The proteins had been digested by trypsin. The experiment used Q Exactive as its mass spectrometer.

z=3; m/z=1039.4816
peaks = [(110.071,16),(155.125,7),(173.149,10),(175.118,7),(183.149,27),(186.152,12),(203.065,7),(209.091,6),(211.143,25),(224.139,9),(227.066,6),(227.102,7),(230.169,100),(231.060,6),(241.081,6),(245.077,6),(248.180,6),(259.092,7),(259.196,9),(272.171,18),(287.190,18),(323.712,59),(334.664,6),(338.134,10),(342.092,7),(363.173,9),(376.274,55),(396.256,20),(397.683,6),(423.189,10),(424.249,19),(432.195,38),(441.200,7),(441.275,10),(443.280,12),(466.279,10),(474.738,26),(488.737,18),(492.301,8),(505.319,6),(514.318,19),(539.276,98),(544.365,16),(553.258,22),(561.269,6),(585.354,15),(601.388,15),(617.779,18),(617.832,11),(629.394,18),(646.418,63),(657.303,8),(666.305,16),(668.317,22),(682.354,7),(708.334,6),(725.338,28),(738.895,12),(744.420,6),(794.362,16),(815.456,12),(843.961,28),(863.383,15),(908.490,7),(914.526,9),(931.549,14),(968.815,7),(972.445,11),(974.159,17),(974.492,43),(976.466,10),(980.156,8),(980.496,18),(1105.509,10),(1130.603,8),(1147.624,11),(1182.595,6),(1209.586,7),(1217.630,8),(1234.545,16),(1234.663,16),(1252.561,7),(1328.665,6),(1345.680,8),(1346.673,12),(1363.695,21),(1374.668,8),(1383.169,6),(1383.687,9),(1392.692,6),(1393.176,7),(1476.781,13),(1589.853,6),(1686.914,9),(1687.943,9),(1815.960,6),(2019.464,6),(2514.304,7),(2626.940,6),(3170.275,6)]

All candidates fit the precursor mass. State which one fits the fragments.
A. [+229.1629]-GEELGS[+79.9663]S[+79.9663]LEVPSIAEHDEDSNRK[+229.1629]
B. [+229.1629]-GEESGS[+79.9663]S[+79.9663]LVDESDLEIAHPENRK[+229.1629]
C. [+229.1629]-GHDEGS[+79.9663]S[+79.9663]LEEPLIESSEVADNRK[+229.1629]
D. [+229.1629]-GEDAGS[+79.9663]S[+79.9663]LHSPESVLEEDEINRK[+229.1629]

The answer is C, [+229.1629]-GHDEGS[+79.9663]S[+79.9663]LEEPLIESSEVADNRK[+229.1629]. Counting the matched b and y ions gives 4 for A, 4 for B, 24 for C and 4 for D.

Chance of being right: 99%
Labelled peaks:
tag ion 230.169
b3 539.276
y3 646.418
y3(2+) 323.712
y1 376.274
b5 725.338
y13(2+) 843.961
int PL-28 183.149
int PL 211.143
b4 668.317
y10 1363.695
a2 396.256
b2 424.249
b1 287.190
y3-17 629.394
b6-98 794.362
imm H 110.071
y9 1234.663
y6 931.549
y11 1476.781
y11(2+) 738.895
y10-17 1346.673
y5-17 815.456
y9(2+) 617.832
y8 1147.624
y6(2+) 466.279
y13 1686.914
y6-17 914.526
b5(2+) 363.173
a1 259.196
y10-18 1345.680
y8-17 1130.603
y9-17 1217.630
int EE 259.092
int EP 227.102
y14(2+) 908.490
y10(2+) 682.354
int EP-18 209.091
y4-17 744.420
y12 1589.853
int DE-18 227.066
int DE 245.077
y14 1815.960
int EE-18 241.081
b6-98(2+) 397.683
b4(2+) 334.664